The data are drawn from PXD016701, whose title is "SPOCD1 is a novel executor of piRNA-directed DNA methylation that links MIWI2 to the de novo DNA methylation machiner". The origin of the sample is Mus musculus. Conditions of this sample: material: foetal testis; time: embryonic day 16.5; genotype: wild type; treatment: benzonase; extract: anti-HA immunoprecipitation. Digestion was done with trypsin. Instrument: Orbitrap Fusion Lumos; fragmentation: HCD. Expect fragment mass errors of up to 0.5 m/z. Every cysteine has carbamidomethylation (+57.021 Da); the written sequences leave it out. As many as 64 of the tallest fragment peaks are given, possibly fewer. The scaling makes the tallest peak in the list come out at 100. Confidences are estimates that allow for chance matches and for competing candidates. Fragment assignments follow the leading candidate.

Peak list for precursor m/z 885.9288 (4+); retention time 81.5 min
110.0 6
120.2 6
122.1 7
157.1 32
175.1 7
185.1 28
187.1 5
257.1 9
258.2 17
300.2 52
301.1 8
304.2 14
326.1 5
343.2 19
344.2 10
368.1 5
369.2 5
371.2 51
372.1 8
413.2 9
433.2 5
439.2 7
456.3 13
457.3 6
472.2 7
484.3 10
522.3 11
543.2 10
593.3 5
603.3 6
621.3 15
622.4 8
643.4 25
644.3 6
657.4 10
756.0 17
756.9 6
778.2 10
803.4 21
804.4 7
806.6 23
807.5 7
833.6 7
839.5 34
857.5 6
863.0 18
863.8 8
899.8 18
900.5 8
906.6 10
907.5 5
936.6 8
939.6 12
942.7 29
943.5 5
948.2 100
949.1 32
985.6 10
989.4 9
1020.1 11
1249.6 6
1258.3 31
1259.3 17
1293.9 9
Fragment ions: imm H = 110.0 | a2+ or y1-H2O+ = 157.1 | y1+ = 175.1 | b2+ = 185.1 | b3+ = 300.2 | y2+ = 304.2 | a4+ = 343.2 | b4+ = 371.2 | b4+ 13C = 372.1 | y3+ = 433.2 | a5+ = 456.3 | b5+ = 484.3 | y5+ = 643.4 | y5+ 13C = 644.3 | y11++ = 756.0 | y6+ = 803.4 | y6+ 13C = 804.4 | y12++ or y20+++ = 806.6 | y21+++ = 839.5 | y22+++ = 863.0 | y15++ or y24+++ = 948.2 | y7+ = 989.4 | y26+++ = 1020.1 | y21++ = 1258.3 | y22++ = 1293.9
Candidate sequences:
1) LADAISQQQAPSHSLVPGETHQQQWCPLEER, probability 0.99
Modifications: only the fixed ones | Chemical formula: C151H234N46O51S | Calculated mass: 3539.6852 Da | Precursor error: +0.3 ppm | Explained intensity: 60% | Organism: Mus musculus | Precursor neutral mass: 3539.686 Da | Residues the ladder does not order: L1-A2, S6-Q9, P11-T20, H21-Q24, P27-L28